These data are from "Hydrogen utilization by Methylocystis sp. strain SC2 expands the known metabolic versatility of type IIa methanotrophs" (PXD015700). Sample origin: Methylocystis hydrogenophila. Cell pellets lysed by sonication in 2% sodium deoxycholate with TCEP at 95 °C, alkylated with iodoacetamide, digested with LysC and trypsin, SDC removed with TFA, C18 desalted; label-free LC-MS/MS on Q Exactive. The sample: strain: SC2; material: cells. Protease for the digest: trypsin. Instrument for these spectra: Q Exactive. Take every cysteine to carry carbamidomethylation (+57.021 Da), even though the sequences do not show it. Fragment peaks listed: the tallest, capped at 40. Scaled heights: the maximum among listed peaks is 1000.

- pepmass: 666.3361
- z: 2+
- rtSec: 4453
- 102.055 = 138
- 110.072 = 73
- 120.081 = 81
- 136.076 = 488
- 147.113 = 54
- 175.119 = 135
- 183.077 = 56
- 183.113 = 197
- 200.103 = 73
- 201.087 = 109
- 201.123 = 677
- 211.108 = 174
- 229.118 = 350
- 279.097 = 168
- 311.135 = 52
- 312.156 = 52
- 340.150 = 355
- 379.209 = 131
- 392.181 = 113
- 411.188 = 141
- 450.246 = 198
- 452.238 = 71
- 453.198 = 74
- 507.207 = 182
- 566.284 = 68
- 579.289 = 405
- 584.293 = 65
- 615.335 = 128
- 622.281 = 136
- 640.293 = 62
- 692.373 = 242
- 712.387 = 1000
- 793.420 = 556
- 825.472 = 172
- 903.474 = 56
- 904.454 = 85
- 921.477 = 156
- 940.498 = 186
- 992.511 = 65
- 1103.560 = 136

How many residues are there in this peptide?
Number of residues: 12.

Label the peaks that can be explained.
{"102.055": "immonium E", "120.081": "immonium F", "175.119": "y1", "183.077": "internal-EA-18", "183.113": "a2", "200.103": "internal-AQ", "201.087": "internal-EA", "211.108": "b2", "312.156": "a3", "340.150": "b3", "379.209": "y3", "411.188": "b4", "450.246": "y4", "452.238": "y8-18^2+", "579.289": "y5", "622.281": "b6-18", "640.293": "b6", "692.373": "y6", "793.420": "y7", "903.474": "y8-18", "904.454": "y8-17", "921.477": "y8", "992.511": "y9"}

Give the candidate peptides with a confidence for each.
1) (pyro)-QVEAQTIEAGFR	90%
Probable second peptide in the scan: DLYDLPPEELK (2+, m/z 666.34): y1 147.113, b2 229.118, b3 392.181, b4 507.207, y5 615.335, y6 712.387, y7 825.472, y8 940.498, y9 1103.560